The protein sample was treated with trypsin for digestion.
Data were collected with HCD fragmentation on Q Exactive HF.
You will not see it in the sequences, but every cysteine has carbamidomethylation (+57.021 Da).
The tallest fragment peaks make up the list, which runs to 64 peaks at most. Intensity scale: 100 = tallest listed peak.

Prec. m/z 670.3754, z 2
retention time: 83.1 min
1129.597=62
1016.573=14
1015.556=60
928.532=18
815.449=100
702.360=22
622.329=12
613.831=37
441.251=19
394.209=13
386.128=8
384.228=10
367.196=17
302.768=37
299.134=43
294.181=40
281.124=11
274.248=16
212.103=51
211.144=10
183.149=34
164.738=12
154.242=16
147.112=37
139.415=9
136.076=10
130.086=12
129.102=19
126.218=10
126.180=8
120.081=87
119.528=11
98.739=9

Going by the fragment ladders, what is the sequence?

The precursor appears at m/z 670.3754 with charge 2+; its neutral mass is 1338.736 Da.

y series, read from the C-terminus, starting from water plus a proton (19.018):
y1 147.112: +128.094 = K
y2 294.181: +147.069 = F
y3 441.251: +147.070 = F
y5 702.360: +261.109 = a gap (could be F + N, in either order)
y6 815.449: +113.089 = L/I
y7 928.532: +113.083 = L/I
y8 1015.556: +87.024 = S
y9 1129.597: +114.041 = N
Gap between the last y ion and the whole peptide (MH+): 210.15 = a gap (could be L/I + P, in either order)

Reading, N- to C-terminus: <210.15>NSLL<261.109>FFK (unresolved stretches are given as masses). L is written for L/I.

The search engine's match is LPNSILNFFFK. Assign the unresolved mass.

LP accounts for the 210.15 gap (calc. 210.137).
NF accounts for the 261.109 gap (calc. 261.111).
Its calculated mass is 1338.734 Da, and the precursor gives 1338.736.

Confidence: near certain, 99%
What each peak is: 120.081 (imm F) | 129.102 (y1-H2O+) | 130.086 (y1-NH3+) | 147.112 (y1+) | 183.149 (a2+) | 211.144 (b2+) | 212.103 (int. PN) | 281.124 (int. PNS-H2O) | 294.181 (y2+) | 299.134 (int. PNS) | 394.209 (b4-H2O+) | 441.251 (y3+) | 613.831 (y10++) | 702.360 (y5+) | 815.449 (y6+) | 928.532 (y7+) | 1015.556 (y8+) | 1129.597 (y9+)